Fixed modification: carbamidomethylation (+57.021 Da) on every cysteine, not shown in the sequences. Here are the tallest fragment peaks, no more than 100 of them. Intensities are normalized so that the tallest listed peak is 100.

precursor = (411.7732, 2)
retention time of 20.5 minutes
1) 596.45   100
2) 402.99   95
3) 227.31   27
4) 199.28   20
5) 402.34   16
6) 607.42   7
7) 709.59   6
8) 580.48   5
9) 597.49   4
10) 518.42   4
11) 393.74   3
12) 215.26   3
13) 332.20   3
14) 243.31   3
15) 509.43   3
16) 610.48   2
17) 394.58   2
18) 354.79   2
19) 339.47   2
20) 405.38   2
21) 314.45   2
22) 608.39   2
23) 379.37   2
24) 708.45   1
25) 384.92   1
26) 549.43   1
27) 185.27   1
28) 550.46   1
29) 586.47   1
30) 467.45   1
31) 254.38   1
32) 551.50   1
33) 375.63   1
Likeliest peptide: ILSGVVTK[+6.0201]
Confidence: 0.90
Modifications: a heavy SILAC label on K8; Formula: C31[13C]6H69N9O11; Mass error: +0.1 ppm; Share of listed intensity explained: 79%; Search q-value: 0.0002; Protein: Small ribosomal subunit protein uS17 (RPS11, P62280); Position in protein: 72-79; Protein's organism: Homo sapiens
Fragment annotation: 199.28 is a2, 227.31 is b2, 402.99 is precursor-18^2+, 509.43 is y5, 596.45 is y6, 597.49 is y6 isotope, 709.59 is y7

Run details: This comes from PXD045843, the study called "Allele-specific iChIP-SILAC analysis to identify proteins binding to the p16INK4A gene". The sample is from Homo sapiens. Peptides were generated by digestion with trypsin. The measurements used LTQ Orbitrap Velos as the mass spectrometer and CID for fragmentation. Fragment tolerance: 0.5 m/z.